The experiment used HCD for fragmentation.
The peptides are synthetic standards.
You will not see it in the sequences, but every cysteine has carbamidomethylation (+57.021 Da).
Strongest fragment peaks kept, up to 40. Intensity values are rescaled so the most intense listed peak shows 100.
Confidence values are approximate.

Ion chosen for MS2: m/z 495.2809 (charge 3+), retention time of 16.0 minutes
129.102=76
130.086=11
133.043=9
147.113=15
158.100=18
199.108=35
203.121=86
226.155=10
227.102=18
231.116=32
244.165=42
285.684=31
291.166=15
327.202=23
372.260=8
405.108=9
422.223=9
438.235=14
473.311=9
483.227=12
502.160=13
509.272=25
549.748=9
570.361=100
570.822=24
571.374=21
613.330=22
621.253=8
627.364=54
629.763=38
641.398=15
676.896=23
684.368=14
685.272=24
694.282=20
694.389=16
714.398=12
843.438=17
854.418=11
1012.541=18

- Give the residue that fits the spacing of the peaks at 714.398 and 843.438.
  The distance between the peaks is 129.040, which fits the residue mass of glutamate (E), 129.043.

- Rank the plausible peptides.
  MVLKGGQEAPTKPK
ID confidence: 99%

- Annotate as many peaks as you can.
  y1-18	129.102
y1-17	130.086
y1	147.113
int PT	199.108
a2	203.121
y2-18	226.155
b2	231.116
y2	244.165
y5^2	285.684
int PTK	327.202
y3	372.260
b8^2	422.223
y4	473.311
y5	570.361
y11^2	570.822
y12^2	627.364
y6	641.398
y13^2	676.896
b7	714.398
b8	843.438
y10	1012.541

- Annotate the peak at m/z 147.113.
  That peak, m/z 147.113, is y1: the last residue (K), charge 1+.

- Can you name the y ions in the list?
  y1, y2, y3, y4, y5, y6, y10, y11, y12 and y13.

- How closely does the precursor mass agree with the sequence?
  Calculated m/z: 495.2816; error: -1.3 ppm.